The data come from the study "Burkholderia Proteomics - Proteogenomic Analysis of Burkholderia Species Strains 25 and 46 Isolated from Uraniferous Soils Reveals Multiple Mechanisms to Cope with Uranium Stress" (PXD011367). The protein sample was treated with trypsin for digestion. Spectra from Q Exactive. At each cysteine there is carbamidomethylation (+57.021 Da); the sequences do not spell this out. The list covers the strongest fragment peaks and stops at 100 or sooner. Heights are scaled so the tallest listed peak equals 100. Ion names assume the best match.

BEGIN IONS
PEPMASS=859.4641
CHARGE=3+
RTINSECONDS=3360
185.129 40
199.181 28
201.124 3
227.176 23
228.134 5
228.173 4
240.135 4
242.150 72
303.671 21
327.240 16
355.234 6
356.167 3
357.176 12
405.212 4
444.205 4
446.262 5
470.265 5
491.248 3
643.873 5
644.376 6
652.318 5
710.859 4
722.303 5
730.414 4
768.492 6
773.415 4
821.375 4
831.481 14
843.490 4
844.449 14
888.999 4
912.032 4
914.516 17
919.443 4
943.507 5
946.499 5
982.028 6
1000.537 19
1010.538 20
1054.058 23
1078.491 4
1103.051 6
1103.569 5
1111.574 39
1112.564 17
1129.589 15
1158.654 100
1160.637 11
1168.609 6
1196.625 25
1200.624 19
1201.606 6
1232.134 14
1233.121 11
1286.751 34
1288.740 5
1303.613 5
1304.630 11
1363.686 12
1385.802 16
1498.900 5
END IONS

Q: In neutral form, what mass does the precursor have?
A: A neutral mass of 2575.370 Da follows from (m/z − 1.00728) × 3.

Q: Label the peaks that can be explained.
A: y6 730.414, y7 +L 843.490, y8 +A 914.516, y10 +PF 1158.654, y11 +K 1286.751, y11 2+ 643.873, y12 +V 1385.802, y13 +L 1498.900, y14 2+ +Y 831.481, y15 2+ +D 888.999, y16 2+ +D 946.499, y17 2+ +A 982.028, y18 2+ +G 1010.538, y19 2+ +S 1054.058, y20 2+ +D 1111.574, y22 2+ +GL 1196.625, y23 2+ +A 1232.134, b2 +IA 185.129, b3 +G 242.150, b4 +L 355.234, b5 +D 470.265, b23 2+ 1201.606, y20-NH3 2+ 1103.051, a4 327.240, int. LL-CO 199.181, int. LL 227.176, int. AGLD 357.176, int. DYLV 491.248, y11 2+ M+1 644.376

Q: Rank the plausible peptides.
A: IAGLDSGADDYLVKPFALEELLAR
ID confidence: high, 99%